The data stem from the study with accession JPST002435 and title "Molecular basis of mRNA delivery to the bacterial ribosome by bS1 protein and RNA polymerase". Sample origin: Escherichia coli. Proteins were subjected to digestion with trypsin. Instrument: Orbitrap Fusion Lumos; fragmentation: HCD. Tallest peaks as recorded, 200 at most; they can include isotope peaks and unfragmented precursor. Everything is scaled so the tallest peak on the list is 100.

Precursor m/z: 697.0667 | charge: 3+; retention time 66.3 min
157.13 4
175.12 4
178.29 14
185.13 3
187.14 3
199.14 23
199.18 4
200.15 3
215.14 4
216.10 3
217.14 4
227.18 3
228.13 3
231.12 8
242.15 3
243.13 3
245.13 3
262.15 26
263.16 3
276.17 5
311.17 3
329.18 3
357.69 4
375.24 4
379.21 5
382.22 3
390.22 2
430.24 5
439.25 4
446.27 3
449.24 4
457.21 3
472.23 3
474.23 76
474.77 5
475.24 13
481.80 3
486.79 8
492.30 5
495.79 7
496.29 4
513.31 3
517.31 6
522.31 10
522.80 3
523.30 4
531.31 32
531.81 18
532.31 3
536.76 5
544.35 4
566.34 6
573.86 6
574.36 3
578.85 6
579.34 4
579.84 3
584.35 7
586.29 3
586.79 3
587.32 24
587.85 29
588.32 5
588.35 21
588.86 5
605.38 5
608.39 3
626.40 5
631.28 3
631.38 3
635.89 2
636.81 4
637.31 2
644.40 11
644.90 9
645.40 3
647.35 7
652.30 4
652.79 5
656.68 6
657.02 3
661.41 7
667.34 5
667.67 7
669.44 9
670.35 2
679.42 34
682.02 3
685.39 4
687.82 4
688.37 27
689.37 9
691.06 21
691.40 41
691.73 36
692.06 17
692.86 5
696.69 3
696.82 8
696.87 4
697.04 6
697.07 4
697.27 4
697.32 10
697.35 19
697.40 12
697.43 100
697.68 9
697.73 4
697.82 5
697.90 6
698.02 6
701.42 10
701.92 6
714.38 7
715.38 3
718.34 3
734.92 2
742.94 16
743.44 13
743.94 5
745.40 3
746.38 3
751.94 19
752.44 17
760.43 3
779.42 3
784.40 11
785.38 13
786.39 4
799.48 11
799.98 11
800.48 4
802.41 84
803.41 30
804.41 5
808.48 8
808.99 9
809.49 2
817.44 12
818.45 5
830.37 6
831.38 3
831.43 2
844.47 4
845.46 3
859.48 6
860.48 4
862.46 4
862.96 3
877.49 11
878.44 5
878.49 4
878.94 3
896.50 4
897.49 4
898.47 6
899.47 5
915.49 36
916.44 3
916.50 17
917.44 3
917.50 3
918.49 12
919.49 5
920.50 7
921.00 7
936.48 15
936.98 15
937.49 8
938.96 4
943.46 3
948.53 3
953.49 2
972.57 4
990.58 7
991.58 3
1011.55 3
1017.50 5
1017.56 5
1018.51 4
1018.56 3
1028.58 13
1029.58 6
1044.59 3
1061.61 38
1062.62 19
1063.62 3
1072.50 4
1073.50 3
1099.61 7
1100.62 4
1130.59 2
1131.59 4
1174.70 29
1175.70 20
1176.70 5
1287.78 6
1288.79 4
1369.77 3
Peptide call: LQHIINGTLALINTIPDSR (0.99)
Formula: C92H157N27O28; Explained intensity: 62%; Neutral mass: 2088.178 Da; Stretches of unproven order: L1-Q2, N6-T8, P16-D17
Interpreted peaks: 175.12: y1+, 262.15: y2+, 474.23: y4+, 587.32: y5+, 688.37: y6+, 802.41: y7+, 915.49: y8+, 1028.58: y9+, 1099.61: y10+, 242.15: b2+, 379.21: b3+, 492.30: b4+, 605.38: b5+, 877.49: b8+, 439.25: b8++, 990.58: b9+, 495.79: b9++, 1061.61: b10+, 531.31: b10++, 1174.70: b11+, 587.85: b11++, 1287.78: b12+, 644.40: b12++, 701.42: b13++, 751.94: b14++, 808.48: b15++, 457.21: y4-NH3+, 670.35: y6-H2O+, 784.40: y7-H2O+, 785.38: y7-NH3+, 897.49: y8-H2O+, 898.47: y8-NH3+, 449.24: y8-H2O++, 1011.55: y9-NH3+, 859.48: b8-H2O+, 430.24: b8-H2O++, 972.57: b9-H2O+, 486.79: b9-H2O++, 1044.59: b10-NH3+, 522.31: b10-H2O++, 578.85: b11-H2O++, 742.94: b14-H2O++, 799.48: b15-H2O++, 691.06: prec-H2O+++, 691.40: prec-NH3+++, 697.07: prec+++, 157.13: LA-CO internal, 185.13: LA internal, 187.14: TL-CO internal, 199.18: II-CO internal, 215.14: TL internal, 216.10: NT internal, 227.18: II internal, 228.13: IN internal, 311.17: INT-H2O internal, 329.18: INT internal, 263.16: y2+ iso1, 475.24: y4+ iso1, 496.29: b9++ iso1, 522.80: b10-H2O++ iso1, 531.81: b10++ iso1, 532.31: b10++ iso2, 588.32: y5+ iso1, 588.35: b11++ iso1, 588.86: b11++ iso2, 644.90: b12++ iso1, 645.40: b12++ iso2, 689.37: y6+ iso1, 691.73: prec-NH3+++ iso1, 692.06: prec-NH3+++ iso2, 701.92: b13++ iso1, 743.44: b14-H2O++ iso1, 743.94: b14-H2O++ iso2, 752.44: b14++ iso1, 786.39: y7-NH3+ iso1, 799.98: b15-H2O++ iso1, 800.48: b15-H2O++ iso2, 803.41: y7+ iso1, 804.41: y7+ iso2, 808.99: b15++ iso1, 809.49: b15++ iso2, 860.48: b8-H2O+ iso1, 878.49: b8+ iso1, 899.47: y8-NH3+ iso1, 916.50: y8+ iso1, 917.50: y8+ iso2, 991.58: b9+ iso1, 1029.58: y9+ iso1, 1062.62: b10+ iso1, 1063.62: b10+ iso2, 1100.62: y10+ iso1, 1175.70: b11+ iso1, 1176.70: b11+ iso2, 1288.79: b12+ iso1